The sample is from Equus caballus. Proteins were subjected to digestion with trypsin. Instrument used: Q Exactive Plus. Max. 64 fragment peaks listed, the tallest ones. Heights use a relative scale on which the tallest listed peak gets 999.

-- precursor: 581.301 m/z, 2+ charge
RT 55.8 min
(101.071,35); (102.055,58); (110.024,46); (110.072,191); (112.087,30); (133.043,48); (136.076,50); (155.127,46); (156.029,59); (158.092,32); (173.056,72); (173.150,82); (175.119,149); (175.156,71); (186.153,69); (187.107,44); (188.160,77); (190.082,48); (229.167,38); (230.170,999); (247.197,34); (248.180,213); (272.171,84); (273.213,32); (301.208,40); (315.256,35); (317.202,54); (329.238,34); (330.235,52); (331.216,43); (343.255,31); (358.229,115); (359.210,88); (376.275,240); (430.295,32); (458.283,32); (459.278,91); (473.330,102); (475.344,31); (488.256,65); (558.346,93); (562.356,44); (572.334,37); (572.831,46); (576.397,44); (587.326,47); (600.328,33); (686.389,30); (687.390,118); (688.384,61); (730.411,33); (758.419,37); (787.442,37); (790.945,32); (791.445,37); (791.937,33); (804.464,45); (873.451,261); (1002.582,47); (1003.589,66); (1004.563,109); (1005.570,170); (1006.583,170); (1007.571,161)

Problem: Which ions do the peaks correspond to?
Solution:
190.082	y2 +NG
358.229	b1 +[TMT6plex]-Q
459.278	b2 +T
558.346	b3 +V
687.390	b4 +E
758.419	b5 +A
873.451	b6 +D
173.056	y2-17
330.235	a1
101.071	imm(Q)
102.055	imm(E)
230.170	intact tag

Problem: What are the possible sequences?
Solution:
- [TMT6plex]-QTVEADVNG (prob. 0.99)

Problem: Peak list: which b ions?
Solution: b1, b2, b3, b4, b5 and b6.

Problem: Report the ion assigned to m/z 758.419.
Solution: That peak, m/z 758.419, is b5: the first 5 residues (QTVEA), charge 1+.